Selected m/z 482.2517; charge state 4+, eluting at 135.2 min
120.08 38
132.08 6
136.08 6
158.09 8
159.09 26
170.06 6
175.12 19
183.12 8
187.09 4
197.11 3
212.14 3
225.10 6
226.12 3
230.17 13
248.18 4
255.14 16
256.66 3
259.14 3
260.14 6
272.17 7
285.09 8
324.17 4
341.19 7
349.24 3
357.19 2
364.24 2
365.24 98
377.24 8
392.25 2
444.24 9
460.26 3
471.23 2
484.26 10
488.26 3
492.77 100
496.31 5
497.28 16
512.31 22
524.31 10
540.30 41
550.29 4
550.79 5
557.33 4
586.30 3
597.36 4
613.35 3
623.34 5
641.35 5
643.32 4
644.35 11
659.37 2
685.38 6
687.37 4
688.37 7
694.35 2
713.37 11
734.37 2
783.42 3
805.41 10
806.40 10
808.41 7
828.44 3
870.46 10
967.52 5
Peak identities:
* 175.12 = y1
* 272.17 = y2
* 497.28 = y4
* 644.35 = y5
* 444.24 = y7^2+
* 492.77 = y8^2+
* 550.29 = y9^2+
* 643.32 = y10^2+
* 540.30 = b2
* 641.35 = b3
* 158.09 = y1-NH3
* 255.14 = y2-NH3
* 783.42 = y6-NH3
* 870.46 = y7-NH3
* 967.52 = y8-NH3
* 484.26 = y8-NH3^2+
* 623.34 = b3-H2O
* 365.24 = a1
* 512.31 = a2
* 613.35 = a3
* 226.12 = internal PQ
* 341.19 = internal PSR
* 488.26 = internal PSRF
* 713.37 = internal PSRFPQ
* 120.08 = imm. F
* 136.08 = imm. Y
* 159.09 = imm. W
* 230.17 = tag ion
* 550.79 = y9^2+ M+1
Top candidate: (tmt)-YFTWDPSRFPQPR (firm, 99%)
Chemical formula: C89[13C]4H129N22[15N]O22
Theoretical neutral mass: 1924.9787 Da
Intensity explained: 76%
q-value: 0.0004
Organism: Homo sapiens
Precursor neutral mass: 1924.978 Da

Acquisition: Source species: Homo sapiens. Conditions of this sample: material: lung tissue; clinical group: never-smoker lung adenocarcinoma without EGFR or ALK alteration; extract: tryptic peptides, high-pH reversed-phase fraction, global proteome; fraction: 1. The peptides come from proteins digested with trypsin. Acquisition: HCD on Q Exactive.